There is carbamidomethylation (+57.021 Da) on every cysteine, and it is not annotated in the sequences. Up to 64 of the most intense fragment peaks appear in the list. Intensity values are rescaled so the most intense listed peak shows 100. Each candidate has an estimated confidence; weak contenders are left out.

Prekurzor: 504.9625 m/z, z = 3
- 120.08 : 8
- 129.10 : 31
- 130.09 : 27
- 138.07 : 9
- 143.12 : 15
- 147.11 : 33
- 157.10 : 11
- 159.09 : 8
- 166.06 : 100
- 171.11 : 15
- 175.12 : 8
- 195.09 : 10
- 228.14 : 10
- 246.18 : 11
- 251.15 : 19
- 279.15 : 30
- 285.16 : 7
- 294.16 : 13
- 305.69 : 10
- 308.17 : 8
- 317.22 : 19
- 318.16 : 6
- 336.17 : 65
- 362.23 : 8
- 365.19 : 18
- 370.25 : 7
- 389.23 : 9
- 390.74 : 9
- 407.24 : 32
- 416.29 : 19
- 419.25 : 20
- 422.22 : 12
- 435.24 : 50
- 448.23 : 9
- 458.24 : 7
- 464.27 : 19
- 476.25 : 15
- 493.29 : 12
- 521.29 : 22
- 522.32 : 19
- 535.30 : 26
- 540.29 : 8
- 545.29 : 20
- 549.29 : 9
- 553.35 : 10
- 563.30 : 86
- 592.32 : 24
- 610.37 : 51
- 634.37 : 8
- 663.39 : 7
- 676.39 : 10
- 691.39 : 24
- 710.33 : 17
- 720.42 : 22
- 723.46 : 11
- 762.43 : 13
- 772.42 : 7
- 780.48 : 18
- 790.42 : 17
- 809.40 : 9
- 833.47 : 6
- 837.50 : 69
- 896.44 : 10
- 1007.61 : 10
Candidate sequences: {"(fo)-HLGVAGLGGLGHVAVK": "90%"}
Mods: formylation on the N-terminus
Precursor error: +5.6 ppm
Intensity explained: 78%
Cleavages seen: 15 of 15
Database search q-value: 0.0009
Source protein: Probable cinnamyl alcohol dehydrogenase 9 (CAD9, P42734)
Taxon: Arabidopsis thaliana
Measured neutral mass: 1511.866 Da
Annotated peaks: b1 at 166.06 | b6 at 563.30 | y9 at 837.50 | b3 at 336.17 | y6 at 610.37 | b4 at 435.24 | y1 at 147.11 | a4 at 407.24 | y1-18 at 129.10 | b2 at 279.15 | y1-17 at 130.09 | a6 at 535.30 | y9^2 at 419.25 | b6-18 at 545.29 | y4 at 416.29 | a2 at 251.15 | y3 at 317.22 | y8 at 780.48 | GLGH internal at 365.19 | b9 at 790.42 | LG internal at 171.11 | LG-28 internal at 143.12 | GHV internal at 294.16 | a9 at 762.43 | GV internal at 157.10 | y2 at 246.18 | y7 at 723.46 | GVA internal at 228.14 | y6^2 at 305.69 | GH internal at 195.09 | y5 at 553.35 | b7 at 676.39 | y11 at 1007.61 | y8^2 at 390.74 | a1 at 138.07 | b12^2 at 549.29 | b12-18^2 at 540.29 | y7^2 at 362.23 | a3 at 308.17 | GVAG internal at 285.16 | b9-18 at 772.42 | b3-18 at 318.16

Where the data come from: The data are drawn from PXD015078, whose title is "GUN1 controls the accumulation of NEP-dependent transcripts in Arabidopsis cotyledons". This one is from Arabidopsis thaliana. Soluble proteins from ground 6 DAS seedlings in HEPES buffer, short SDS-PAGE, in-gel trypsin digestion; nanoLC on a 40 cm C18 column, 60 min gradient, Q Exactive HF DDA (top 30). Sample details: strain: Col-0; genotype: wild type; material: seedlings (cotyledons); treatment: lincomycin; time: 6 days after sowing; extract: soluble protein fraction. Enzymatic digestion was performed using trypsin.